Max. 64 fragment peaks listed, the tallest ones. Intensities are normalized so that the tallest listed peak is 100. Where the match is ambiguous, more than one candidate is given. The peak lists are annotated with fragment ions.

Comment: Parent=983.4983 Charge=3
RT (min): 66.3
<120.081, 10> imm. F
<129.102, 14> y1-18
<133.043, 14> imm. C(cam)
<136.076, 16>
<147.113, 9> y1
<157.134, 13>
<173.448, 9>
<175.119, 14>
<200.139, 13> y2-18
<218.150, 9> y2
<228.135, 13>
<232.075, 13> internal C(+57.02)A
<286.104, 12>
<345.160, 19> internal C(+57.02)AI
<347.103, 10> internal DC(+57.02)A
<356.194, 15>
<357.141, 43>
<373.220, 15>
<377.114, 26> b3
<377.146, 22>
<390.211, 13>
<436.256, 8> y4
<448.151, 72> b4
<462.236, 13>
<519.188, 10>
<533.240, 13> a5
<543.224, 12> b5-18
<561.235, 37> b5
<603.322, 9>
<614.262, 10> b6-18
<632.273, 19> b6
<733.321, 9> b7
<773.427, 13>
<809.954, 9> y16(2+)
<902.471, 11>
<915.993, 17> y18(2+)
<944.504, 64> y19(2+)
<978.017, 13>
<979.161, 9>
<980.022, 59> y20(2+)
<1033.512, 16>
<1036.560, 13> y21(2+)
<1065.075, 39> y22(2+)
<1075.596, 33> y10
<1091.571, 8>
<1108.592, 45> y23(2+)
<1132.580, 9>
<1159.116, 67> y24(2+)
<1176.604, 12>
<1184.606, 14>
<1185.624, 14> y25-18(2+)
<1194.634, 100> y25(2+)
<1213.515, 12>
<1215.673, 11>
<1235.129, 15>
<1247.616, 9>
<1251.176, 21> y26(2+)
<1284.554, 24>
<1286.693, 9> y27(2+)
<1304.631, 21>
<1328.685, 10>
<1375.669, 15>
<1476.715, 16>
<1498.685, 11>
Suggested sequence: TDC(+57.02)AIATSGIAGPDGGTSLKPVGTVWFAAK, high
Modifications: carbamidomethylation on C3
Formula: C130H206N34O42S
Precursor mass error: -0.6 ppm
Residues whose order the peaks leave open: T1-C3, P13-D14, G15-K20, P21-W26, F27-A28

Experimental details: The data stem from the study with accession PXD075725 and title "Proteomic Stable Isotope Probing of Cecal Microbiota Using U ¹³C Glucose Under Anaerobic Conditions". Conditions of this sample: organism: mouse cecal microbiota; treatment: 100% U-13C glucose labelling; medium: deoxygenated M9 medium with 0.3 g/L sodium thioglycolate; setting: anaerobic incubation. The proteins underwent trypsin digestion. Spectra from Orbitrap Fusion Lumos, fragmentation method HCD.